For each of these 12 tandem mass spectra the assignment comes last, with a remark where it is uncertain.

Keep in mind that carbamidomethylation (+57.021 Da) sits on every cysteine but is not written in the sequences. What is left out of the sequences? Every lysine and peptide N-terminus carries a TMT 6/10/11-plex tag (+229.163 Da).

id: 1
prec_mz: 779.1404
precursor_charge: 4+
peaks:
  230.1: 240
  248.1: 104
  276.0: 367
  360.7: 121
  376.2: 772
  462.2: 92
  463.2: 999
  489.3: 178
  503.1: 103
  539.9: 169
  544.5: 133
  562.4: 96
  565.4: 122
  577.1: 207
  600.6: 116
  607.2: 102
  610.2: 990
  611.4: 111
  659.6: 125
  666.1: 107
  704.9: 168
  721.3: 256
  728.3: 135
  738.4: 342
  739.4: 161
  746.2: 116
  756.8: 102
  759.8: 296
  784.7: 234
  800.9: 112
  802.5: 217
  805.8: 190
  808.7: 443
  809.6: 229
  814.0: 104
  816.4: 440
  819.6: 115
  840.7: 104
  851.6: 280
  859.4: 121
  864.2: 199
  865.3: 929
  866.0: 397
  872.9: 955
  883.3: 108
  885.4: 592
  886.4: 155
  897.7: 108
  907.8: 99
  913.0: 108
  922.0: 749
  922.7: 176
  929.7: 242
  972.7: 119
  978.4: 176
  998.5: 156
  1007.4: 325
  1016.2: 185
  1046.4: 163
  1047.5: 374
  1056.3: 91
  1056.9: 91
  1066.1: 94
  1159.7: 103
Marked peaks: 376.2 -> y1+, 463.2 -> y2+, 610.2 -> y3+, 738.4 -> y4+, 885.4 -> y5+, 864.2 -> y13++, 808.7 -> b11++, 865.3 -> b12++, 922.0 -> b13++, 978.4 -> b14++, 759.8 -> b11-H3PO4++, 816.4 -> b12-H3PO4++, 872.9 -> b13-H3PO4++, 1066.1 -> b17-H3PO4++, 611.4 -> y3+ M+1, 739.4 -> y4+ M+1, 886.4 -> y5+ M+1
Suggested sequence: TWS[Phospho]RDEVM[Oxidation]GDNLLLSSVFQFSK
Posterior probability: 0.70
Competing matches: T[Phospho]WSRDEVM[Oxidation]GDNLLLSSVFQFSK, 0.30

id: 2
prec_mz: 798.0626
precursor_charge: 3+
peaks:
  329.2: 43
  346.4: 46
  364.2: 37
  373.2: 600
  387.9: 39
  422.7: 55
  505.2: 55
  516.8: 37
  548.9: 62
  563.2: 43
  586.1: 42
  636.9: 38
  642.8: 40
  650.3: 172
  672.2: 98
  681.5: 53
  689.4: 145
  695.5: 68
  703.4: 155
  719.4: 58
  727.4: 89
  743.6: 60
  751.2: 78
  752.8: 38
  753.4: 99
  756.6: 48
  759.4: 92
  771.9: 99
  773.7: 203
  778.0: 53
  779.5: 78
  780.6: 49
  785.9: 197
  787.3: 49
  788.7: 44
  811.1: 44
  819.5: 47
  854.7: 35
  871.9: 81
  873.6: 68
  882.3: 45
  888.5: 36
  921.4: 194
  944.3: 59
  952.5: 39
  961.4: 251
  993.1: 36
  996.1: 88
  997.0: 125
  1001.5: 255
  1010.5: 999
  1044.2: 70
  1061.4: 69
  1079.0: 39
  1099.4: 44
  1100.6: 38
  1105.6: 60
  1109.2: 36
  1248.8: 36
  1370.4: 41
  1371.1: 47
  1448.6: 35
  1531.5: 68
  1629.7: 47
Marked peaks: none made
Suggested sequence: no peptide assigned

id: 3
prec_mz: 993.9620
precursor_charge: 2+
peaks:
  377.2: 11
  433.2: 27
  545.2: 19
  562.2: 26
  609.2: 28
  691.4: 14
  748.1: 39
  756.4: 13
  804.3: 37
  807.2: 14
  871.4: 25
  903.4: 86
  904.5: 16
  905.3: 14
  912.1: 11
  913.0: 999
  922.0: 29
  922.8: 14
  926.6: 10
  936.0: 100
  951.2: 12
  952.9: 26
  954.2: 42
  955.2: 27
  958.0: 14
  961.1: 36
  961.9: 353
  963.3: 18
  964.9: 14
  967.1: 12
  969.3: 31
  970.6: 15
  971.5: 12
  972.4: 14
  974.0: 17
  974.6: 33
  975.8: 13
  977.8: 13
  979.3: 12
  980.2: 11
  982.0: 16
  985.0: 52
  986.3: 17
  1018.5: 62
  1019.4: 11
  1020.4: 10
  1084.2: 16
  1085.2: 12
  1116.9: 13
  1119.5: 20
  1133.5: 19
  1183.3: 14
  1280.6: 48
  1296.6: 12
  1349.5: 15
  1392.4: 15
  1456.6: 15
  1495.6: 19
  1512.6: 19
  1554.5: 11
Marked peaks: 433.2 -> y2+, 562.2 -> y3+, 804.3 -> y5+, 903.4 -> y6+, 1018.5 -> y7+, 1280.6 -> y9+, 969.3 -> b5+, 1512.6 -> y11-H3PO4+, 609.2 -> b3-H3PO4+, 871.4 -> b5-H3PO4+, 986.3 -> b6-H3PO4+, 1456.6 -> b10-H3PO4+, 985.0 -> precursor-H2O++, 904.5 -> y6+ M+1, 1019.4 -> y7+ M+1
Suggested sequence: M[Oxidation]YS[Phospho]FDDVLEEGK
Posterior probability: 0.99
Precursor mass error: -0.2 ppm | Explained intensity: 19% | Order not shown by the fragments: M1-S3, F4-D5, L8-E9, G11-K12

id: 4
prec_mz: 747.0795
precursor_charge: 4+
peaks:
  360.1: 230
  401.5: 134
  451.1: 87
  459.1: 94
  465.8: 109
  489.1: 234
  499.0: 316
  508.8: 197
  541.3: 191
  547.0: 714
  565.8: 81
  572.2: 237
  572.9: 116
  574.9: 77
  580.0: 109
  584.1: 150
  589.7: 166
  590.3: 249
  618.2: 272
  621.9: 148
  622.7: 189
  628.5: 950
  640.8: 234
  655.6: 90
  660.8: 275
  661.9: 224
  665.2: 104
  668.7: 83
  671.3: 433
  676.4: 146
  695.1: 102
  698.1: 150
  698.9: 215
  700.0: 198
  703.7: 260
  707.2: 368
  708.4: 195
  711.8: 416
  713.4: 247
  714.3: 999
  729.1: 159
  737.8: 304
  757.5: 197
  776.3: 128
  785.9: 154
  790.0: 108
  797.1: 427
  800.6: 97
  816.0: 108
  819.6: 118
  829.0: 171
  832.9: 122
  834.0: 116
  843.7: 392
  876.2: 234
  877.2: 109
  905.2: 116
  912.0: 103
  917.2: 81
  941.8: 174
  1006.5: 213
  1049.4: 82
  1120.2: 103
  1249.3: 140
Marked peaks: 360.1 -> y3+, 489.1 -> y4+, 618.2 -> y5+, 876.2 -> y7+, 797.1 -> y19+++, 737.8 -> y12-H2O++, 459.1 -> b6-H3PO4++, 640.8 -> b9-H3PO4++, 547.0 -> b12-H3PO4+++, 941.8 -> b14-H3PO4++, 628.5 -> b14-H3PO4+++, 1006.5 -> b15-H3PO4++, 671.3 -> b15-H3PO4+++, 714.3 -> b16-H3PO4+++, 1120.2 -> y9+ or b16++, 1249.3 -> y10+ or b18++, 877.2 -> y7+ M+1
Suggested sequence: VTS[Phospho]FRDLIHDQDEDEEEEEGQR
Posterior probability: 0.65
Competing matches: VT[Phospho]SFRDLIHDQDEDEEEEEGQR, 0.35

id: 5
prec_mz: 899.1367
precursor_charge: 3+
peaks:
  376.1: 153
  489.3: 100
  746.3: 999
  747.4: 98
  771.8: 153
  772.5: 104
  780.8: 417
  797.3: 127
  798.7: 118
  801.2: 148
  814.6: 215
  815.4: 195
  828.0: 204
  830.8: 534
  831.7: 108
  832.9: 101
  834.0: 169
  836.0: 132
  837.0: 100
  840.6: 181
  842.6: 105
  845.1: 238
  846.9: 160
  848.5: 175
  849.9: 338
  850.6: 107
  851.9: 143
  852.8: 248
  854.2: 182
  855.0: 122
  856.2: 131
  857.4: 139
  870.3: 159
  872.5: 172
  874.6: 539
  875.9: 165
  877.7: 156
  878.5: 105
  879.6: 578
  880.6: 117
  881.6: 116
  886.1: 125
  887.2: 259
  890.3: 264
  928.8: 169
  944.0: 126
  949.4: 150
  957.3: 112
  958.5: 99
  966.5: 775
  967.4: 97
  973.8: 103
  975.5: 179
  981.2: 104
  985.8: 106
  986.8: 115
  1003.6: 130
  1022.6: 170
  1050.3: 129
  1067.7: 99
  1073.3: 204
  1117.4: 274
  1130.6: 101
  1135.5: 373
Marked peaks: none made
Suggested sequence: not identified

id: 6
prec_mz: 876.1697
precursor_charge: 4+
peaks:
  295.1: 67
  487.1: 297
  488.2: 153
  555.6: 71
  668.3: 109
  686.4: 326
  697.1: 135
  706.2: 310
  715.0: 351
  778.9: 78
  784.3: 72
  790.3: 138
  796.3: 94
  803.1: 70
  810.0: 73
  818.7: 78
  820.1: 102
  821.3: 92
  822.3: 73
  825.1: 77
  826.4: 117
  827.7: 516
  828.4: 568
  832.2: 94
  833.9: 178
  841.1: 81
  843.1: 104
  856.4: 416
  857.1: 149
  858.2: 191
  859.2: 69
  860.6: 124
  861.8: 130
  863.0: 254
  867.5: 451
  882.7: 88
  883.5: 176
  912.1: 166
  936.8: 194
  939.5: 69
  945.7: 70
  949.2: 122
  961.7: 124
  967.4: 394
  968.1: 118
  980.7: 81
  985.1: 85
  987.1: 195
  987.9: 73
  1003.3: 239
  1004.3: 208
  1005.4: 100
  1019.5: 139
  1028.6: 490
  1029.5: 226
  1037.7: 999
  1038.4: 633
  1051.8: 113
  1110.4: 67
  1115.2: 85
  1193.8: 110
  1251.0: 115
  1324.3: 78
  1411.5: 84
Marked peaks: none made
Suggested sequence: unassigned

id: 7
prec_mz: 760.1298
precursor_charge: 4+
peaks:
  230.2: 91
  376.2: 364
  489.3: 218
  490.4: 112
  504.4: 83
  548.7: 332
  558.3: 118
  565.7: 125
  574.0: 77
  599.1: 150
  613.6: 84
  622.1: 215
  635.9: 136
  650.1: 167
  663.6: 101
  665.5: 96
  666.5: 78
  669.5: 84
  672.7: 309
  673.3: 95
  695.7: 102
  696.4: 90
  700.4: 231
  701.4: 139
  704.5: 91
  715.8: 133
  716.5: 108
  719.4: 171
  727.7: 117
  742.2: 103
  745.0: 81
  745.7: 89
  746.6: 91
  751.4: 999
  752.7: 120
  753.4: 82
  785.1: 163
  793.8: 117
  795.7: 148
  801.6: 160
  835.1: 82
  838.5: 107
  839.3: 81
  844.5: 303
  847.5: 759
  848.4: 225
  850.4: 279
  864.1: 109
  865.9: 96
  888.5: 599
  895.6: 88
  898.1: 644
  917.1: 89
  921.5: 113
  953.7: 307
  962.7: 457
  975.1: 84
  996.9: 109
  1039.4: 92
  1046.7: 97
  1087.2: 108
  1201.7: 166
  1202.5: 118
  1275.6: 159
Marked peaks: 376.2 -> y1+, 489.3 -> y2+, 751.4 -> y4+, 847.5 -> y12++, 898.1 -> y13++, 599.1 -> y13+++, 962.7 -> y14++, 1201.7 -> b19++, 793.8 -> b12-H2O++, 672.7 -> b11-H3PO4++ or b10++
Suggested sequence: SPSS[Phospho]PYSVETPYGFHLDLDFLK
Posterior probability: 0.35
Competing matches: SPSSPYS[Phospho]VETPYGFHLDLDFLK, 0.25; S[Phospho]PSSPYSVETPYGFHLDLDFLK, 0.25; SPS[Phospho]SPYSVETPYGFHLDLDFLK, 0.10

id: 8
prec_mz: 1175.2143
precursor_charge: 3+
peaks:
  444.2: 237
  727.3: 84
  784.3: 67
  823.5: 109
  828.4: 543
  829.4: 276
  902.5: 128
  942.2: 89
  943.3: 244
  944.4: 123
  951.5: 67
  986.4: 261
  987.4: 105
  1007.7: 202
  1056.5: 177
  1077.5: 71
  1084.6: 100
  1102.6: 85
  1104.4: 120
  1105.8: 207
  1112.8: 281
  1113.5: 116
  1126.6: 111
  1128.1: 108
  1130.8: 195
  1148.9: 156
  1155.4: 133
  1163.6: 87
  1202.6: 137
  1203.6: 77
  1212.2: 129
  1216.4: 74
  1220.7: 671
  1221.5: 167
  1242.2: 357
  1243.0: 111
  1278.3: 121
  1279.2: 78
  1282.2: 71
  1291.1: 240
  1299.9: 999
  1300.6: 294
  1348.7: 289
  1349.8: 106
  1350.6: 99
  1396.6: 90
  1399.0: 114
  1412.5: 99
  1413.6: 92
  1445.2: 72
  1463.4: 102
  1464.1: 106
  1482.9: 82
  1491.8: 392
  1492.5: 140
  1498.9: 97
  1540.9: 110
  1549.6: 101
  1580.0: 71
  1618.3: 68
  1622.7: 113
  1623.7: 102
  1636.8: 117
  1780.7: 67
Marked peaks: 727.3 -> y6+, 828.4 -> y7+, 943.3 -> y8+, 1216.4 -> y11+, 1412.5 -> y13+, 1622.7 -> y15+, 1780.7 -> y17+, 1112.8 -> y21++, 1220.7 -> y23++, 1278.3 -> y24++, 1540.9 -> y29++, 444.2 -> b2+, 1084.6 -> b8+, 1300.6 -> b10+, 1291.1 -> b23++, 1348.7 -> b24++, 1618.3 -> b29++, 1491.8 -> y29-H3PO4++, 784.3 -> b6-H2O+, 986.4 -> b8-H3PO4+, 1202.6 -> b10-H3PO4+, 823.5 -> b14-H3PO4++, 902.5 -> b16-H3PO4++, 1007.7 -> b18-H3PO4++, 1105.8 -> b20-H3PO4++, 1148.9 -> b21-H3PO4++, 1242.2 -> b23-H3PO4++, 1299.9 -> b24-H3PO4++, 1056.5 -> b18++ or b19-H3PO4++, 1399.0 -> b25++ or b26-H3PO4++, 1463.4 -> b27-H3PO4++ or y28-H3PO4++, 829.4 -> y7+ M+1, 944.4 -> y8+ M+1, 987.4 -> b8-H3PO4+ M+1, 1203.6 -> b10-H3PO4+ M+1, 1413.6 -> y13+ M+1, 1623.7 -> y15+ M+1
Suggested sequence: VDGETAS[Phospho]DSESRAESAPLPVSADDTPEVLNR
Posterior probability: 0.55
Competing matches: VDGET[Phospho]ASDSESRAESAPLPVSADDTPEVLNR, 0.35

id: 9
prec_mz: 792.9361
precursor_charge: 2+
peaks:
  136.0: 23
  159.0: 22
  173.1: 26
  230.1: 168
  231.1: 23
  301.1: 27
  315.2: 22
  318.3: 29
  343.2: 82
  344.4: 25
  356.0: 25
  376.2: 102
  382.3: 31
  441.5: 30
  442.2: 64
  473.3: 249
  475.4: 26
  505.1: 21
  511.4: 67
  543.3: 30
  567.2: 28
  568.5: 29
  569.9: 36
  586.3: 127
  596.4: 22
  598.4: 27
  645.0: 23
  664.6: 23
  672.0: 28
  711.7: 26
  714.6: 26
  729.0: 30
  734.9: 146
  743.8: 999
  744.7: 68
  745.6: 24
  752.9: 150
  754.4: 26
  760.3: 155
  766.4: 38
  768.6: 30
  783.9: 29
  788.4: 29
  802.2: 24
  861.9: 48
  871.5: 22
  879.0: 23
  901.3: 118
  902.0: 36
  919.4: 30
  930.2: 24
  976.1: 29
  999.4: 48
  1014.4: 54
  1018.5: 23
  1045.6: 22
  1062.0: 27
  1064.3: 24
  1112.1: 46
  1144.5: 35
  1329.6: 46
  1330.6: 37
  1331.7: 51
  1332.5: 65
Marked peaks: 376.2 -> y1+, 473.3 -> y2+, 586.3 -> y3+, 788.4 -> y5+, 343.2 -> b1+, 442.2 -> b2+, 999.4 -> b7+, 871.5 -> y6-H2O+, 1045.6 -> y8-H3PO4+, 1144.5 -> y9-H3PO4+, 511.4 -> b3-H3PO4+, 598.4 -> b4-H3PO4+, 901.3 -> b7-H3PO4+, 1014.4 -> b8-H3PO4+, 315.2 -> a1+, 743.8 -> precursor-H3PO4++, 783.9 -> precursor-H2O++
Suggested sequence: LVS[Phospho]STSDLPK
Posterior probability: 0.80
Competing matches: LVSS[Phospho]TSDLPK, 0.10; LVSST[Phospho]SDLPK, 0.05

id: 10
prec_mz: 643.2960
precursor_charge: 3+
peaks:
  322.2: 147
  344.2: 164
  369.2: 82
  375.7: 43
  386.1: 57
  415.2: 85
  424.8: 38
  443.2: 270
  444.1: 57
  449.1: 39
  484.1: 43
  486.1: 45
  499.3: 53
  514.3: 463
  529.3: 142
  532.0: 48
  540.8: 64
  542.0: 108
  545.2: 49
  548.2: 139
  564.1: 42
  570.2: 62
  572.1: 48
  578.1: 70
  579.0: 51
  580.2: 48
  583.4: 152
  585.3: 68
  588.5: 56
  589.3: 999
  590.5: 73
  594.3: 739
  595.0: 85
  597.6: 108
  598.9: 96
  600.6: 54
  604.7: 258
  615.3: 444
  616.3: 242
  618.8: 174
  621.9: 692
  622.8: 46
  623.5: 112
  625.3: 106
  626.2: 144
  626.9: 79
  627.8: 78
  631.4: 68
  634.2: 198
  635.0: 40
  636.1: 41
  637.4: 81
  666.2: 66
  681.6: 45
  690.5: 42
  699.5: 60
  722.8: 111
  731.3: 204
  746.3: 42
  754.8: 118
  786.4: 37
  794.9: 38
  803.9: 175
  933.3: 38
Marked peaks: 322.2 -> y2+, 548.2 -> y4+, 786.4 -> y6+, 933.3 -> y7+, 540.8 -> y8++, 597.6 -> y9++, 666.2 -> y10++, 722.8 -> y11++, 484.1 -> b2+, 621.9 -> b8++, 803.9 -> b11++, 499.3 -> b3-H3PO4+, 375.7 -> b5-H3PO4++, 449.1 -> b6-H3PO4++, 690.5 -> b10-H3PO4++, 754.8 -> b11-H3PO4++, 637.4 -> precursor-H2O+++
Suggested sequence: SS[Phospho]IHNFM[Oxidation]THPEFR
Posterior probability: 0.55
Competing matches: S[Phospho]SIHNFM[Oxidation]THPEFR, 0.45

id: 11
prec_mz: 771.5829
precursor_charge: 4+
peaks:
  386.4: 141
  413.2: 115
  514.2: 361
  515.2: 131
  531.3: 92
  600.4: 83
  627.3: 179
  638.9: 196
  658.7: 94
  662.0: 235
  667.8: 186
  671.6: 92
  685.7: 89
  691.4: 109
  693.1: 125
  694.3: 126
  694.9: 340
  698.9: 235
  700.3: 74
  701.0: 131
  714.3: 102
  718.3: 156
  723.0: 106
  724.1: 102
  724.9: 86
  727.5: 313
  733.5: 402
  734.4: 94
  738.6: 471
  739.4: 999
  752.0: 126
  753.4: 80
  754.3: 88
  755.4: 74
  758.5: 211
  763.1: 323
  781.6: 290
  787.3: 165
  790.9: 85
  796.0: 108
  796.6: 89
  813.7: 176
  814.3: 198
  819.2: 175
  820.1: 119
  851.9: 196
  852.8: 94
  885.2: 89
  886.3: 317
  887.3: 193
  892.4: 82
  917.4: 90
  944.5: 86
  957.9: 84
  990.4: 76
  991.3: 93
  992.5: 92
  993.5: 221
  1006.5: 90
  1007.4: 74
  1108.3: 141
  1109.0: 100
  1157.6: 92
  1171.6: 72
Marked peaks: 413.2 -> y3+, 514.2 -> y4+, 627.3 -> y5+, 714.3 -> y6+, 386.4 -> y7++, 886.3 -> y8+, 658.7 -> y12++, 727.5 -> y13++, 796.0 -> y14++, 531.3 -> b2+, 700.3 -> b14+++, 733.5 -> b15+++, 753.4 -> y7-H2O+, 754.3 -> y7-NH3+, 763.1 -> b4-H3PO4+, 892.4 -> b5-H3PO4+, 739.4 -> b16-H3PO4+++, 1006.5 -> b13++ or b6-H3PO4+, 515.2 -> y4+ M+1, 887.3 -> y8+ M+1
Suggested sequence: WDS[Phospho]YENFNQHHEDSVDGSLTHTR
Posterior probability: 0.75
Competing matches: WDSYENFNQHHEDS[Phospho]VDGSLTHTR, 0.25

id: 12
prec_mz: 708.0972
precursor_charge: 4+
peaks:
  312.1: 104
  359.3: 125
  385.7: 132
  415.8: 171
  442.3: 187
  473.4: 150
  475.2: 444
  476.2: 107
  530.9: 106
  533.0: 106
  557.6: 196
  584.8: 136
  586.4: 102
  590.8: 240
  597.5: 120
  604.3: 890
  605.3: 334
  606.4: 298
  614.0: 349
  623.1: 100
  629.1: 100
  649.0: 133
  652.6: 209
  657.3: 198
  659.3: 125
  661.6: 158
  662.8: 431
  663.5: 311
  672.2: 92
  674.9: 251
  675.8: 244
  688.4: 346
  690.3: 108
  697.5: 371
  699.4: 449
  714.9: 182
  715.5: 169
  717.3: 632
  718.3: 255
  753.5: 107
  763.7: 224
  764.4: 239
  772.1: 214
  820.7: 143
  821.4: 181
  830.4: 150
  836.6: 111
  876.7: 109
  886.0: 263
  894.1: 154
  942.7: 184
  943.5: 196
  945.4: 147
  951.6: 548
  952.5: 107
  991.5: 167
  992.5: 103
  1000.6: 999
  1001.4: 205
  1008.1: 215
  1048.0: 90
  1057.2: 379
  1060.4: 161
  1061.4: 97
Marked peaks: 312.1 -> y2+, 475.2 -> y3+, 604.3 -> y4+, 717.3 -> y5+, 359.3 -> y5++, 830.4 -> y6+, 415.8 -> y6++, 945.4 -> y7+, 1060.4 -> y8+, 530.9 -> y8++, 652.6 -> y10++, 753.5 -> y12++, 662.8 -> b7++, 1000.6 -> b13++, 1057.2 -> b14++, 385.7 -> b3-H3PO4++, 442.3 -> b4-H3PO4++, 557.6 -> b6-H3PO4++, 614.0 -> b7-H3PO4++, 714.9 -> b9-H3PO4++, 772.1 -> b10-H3PO4++, 836.6 -> b11-H3PO4++, 894.1 -> b12-H3PO4++, 951.6 -> b13-H3PO4++, 1008.1 -> b14-H3PO4++, 476.2 -> y3+ M+1, 605.3 -> y4+ M+1, 718.3 -> y5+ M+1, 1061.4 -> y8+ M+1
Suggested sequence: KNS[Phospho]ITEISDNEDDLLEYHR
Posterior probability: 0.95
Precursor mass error: -1.4 ppm | Explained intensity: 56% | Order not shown by the fragments: K1-I7, S8-D9, N10-E11, H18-R19

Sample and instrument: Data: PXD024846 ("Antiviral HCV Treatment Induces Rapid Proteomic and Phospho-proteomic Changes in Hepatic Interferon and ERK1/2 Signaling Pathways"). The material is from Homo sapiens. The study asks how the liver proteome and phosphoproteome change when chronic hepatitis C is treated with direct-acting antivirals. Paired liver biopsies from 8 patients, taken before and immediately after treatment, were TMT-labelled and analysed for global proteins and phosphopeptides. Mass spectrometer: Orbitrap Fusion. Expect fragment mass errors of up to 0.5 m/z.